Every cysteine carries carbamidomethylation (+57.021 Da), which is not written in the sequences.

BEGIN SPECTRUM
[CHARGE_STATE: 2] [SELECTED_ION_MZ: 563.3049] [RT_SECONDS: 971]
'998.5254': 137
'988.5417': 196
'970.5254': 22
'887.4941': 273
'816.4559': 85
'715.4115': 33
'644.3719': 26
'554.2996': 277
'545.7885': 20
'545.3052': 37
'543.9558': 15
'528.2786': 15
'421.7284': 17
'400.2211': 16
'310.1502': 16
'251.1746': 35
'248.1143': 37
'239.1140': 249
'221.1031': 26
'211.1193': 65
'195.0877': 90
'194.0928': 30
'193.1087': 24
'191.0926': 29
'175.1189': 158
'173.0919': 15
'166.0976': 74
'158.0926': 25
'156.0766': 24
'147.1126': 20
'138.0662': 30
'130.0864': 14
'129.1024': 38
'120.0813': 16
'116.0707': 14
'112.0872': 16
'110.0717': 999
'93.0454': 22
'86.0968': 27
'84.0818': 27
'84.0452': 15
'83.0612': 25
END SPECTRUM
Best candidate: HTATAVQLER
Match probability: 99%
PTMs: none; Formula: C47H80N16O16; Monoisotopic mass: 1124.5938 Da; Error: +1.3 ppm; Matched intensity: 78%; Bonds covered: 7 of 9; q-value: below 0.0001; Organism: Myxococcus xanthus; Order not fixed by the main ion series: Q7-E9
Ions assigned:
84.0452  immonium E-H2O
86.0968  immonium L/I
110.0717  immonium H
112.0872  immonium R-NH3
158.0926  y1-NH3
173.0919  internal TA
175.1189  y1
211.1193  a2
221.1031  b2-H2O
239.1140  b2
310.1502  b3
400.2211  y3-NH3
528.2786  y4-NH3
545.3052  y4
554.2996  parent-H2O++
644.3719  y5
715.4115  y6
816.4559  y7
887.4941  y8
970.5254  y9-H2O
988.5417  y9

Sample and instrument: The sample is from Myxococcus xanthus DK 1622. Experimental condition: strain: DK1622 derivative. Proteins were cut into peptides with trypsin. Note that the instrument was Q Exactive.